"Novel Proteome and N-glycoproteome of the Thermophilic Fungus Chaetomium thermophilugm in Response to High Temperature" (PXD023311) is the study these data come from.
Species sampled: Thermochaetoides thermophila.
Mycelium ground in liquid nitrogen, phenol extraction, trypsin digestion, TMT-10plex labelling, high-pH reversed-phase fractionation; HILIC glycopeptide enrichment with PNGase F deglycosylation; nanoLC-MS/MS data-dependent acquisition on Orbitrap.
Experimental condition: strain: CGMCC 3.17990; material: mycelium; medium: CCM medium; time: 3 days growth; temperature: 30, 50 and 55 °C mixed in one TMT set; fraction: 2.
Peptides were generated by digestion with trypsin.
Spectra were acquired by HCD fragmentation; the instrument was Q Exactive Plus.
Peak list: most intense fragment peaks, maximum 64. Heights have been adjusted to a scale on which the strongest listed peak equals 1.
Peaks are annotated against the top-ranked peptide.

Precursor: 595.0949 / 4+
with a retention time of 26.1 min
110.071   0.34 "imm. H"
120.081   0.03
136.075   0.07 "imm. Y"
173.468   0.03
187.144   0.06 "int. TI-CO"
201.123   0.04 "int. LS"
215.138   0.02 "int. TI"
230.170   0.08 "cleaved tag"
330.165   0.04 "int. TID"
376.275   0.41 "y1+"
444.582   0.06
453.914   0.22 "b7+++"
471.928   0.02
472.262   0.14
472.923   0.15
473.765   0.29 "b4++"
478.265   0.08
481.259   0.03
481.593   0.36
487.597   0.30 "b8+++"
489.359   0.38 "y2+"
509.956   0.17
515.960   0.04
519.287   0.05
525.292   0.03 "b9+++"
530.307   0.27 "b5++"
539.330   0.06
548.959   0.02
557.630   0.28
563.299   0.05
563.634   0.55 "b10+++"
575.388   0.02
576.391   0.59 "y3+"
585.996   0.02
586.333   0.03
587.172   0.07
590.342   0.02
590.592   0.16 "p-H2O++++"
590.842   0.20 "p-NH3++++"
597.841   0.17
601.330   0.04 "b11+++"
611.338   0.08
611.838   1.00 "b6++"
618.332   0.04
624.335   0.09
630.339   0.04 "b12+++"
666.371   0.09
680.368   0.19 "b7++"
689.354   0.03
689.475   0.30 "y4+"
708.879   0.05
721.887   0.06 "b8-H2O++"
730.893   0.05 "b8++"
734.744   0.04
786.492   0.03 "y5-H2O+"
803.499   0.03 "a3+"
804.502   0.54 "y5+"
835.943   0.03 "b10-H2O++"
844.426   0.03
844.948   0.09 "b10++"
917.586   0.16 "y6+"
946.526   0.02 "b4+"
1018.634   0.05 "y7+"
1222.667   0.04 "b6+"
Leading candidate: [TMT6plex]-DK[TMT6plex]EDLYHTIDLSLK[TMT6plex] (99%)
Formula: C99[13C]12H180N21[15N]3O32; Calculated monoisotopic mass: 2376.3509 Da; Precursor error: -0.2 ppm; Explained intensity: 74%; Bonds covered: 10 of 13; Stretches of unproven order: D1-D4